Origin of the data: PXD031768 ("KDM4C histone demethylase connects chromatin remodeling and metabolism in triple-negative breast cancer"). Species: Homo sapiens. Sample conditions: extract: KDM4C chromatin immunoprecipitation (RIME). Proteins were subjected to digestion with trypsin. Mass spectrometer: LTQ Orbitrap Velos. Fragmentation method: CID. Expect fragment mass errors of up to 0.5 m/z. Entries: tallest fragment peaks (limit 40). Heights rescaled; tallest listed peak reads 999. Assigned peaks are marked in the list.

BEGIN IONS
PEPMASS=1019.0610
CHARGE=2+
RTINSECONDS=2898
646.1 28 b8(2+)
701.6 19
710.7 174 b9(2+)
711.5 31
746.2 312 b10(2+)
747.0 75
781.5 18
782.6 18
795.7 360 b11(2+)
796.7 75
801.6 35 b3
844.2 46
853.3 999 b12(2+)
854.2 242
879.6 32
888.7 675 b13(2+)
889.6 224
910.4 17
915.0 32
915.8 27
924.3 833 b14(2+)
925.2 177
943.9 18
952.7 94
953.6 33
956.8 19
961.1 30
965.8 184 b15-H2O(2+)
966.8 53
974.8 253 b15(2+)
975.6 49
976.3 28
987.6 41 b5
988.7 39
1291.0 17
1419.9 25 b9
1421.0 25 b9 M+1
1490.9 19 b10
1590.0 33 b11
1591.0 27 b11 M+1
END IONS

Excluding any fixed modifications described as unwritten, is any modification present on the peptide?
Yes - a TMT 6/10/11-plex tag on the N-terminus and a TMT 6/10/11-plex tag on K3.

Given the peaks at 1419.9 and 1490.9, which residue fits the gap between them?
Gap of 71.0 observed, consistent with residue mass 71.0 for alanine (A).

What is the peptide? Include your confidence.
[TMT6plex]-TLK[TMT6plex]GETTTEAVDAATA (99%)

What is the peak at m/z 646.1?
m/z 646.1 is identified as b8(2+), representing the first 8 residues (TLKGETTT), charge 2+.

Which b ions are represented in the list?
b3, b5, b8, b9, b10, b11, b12, b13, b14 and b15.

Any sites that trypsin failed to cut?
The sequence shows 1: after K3.